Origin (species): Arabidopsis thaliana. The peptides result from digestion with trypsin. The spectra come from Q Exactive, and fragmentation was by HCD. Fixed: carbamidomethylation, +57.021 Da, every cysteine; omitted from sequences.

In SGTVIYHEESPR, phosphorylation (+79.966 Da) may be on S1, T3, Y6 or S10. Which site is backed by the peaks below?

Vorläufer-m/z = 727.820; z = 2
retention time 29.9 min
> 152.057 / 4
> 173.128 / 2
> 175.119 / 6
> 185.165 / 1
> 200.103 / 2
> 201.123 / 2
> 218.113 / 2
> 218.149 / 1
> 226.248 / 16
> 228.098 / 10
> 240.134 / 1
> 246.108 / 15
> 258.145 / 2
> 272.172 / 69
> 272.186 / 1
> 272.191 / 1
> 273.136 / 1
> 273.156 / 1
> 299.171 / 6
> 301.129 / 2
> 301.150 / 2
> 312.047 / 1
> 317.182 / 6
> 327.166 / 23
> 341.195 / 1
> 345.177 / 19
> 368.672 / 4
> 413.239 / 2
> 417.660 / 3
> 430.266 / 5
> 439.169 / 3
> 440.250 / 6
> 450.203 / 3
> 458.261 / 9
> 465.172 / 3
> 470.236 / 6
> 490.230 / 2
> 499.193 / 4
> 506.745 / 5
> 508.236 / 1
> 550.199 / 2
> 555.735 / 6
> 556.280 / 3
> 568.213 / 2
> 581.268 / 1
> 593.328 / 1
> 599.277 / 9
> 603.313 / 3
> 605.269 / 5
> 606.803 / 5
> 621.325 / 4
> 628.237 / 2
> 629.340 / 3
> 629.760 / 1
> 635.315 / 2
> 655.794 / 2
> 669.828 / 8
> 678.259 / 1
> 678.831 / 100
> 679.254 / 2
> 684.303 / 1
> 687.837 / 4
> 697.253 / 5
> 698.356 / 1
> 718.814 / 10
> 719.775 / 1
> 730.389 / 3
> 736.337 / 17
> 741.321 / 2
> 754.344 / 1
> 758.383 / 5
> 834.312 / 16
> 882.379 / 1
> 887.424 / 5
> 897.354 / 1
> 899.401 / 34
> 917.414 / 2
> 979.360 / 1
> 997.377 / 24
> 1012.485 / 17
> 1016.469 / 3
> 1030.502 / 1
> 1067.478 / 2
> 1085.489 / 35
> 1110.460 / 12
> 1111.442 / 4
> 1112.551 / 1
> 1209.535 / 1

Position of the modification: S10. Written out: SGTVIYHEES(+79.97)PR. Ion evidence (y5 at 697.253, y6 at 834.312 and b8 at 887.424) fits S10, not Y6. On the basis of b4 at 345.177, y6 at 834.312 and y7 at 997.377, the site that fits is S10, not T3. Compatible with b4 at 345.177, y6 at 834.312 and y7 at 997.377: S10. Not compatible: S1.

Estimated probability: 0.99
Ion assignments: internal-TV-28 173.13; y1 175.12; internal-TV 201.12; a3 218.11; b3-18 228.10; internal-GTV-18 240.13; b3 246.11; internal-GTV 258.15; y2 272.17; internal-YH-28 273.14; internal-YH 301.13; a4 317.18; b4-18 327.17; y3-98 341.20; b4 345.18; y6-98^2+ 368.67; y6^2+ 417.66; a5 430.27; y3 439.17; b5-18 440.25; y7-98^2+ 450.20; b5 458.26; y4-98 470.24; y7^2+ 499.19; y8-98^2+ 506.75; y4-18 550.20; y8^2+ 555.74; y9-98^2+ 556.28; y4 568.21; a6 593.33; y5-98 599.28; b6-18 603.31; y9^2+ 605.27; y10-98^2+ 606.80; b6 621.33; y11-98^2+ 635.32; y10^2+ 655.79; p-98^2+ 678.83; y11^2+ 684.30; y5 697.25; p-18^2+ 718.81; a7 730.39; y6-98 736.34; b7 758.38; y6 834.31; b8 887.42; y7-98 899.40; y7-18 979.36; y7 997.38; y8-98 1012.49; b9 1016.47; b10-98 1085.49; y8 1110.46; y9 1209.54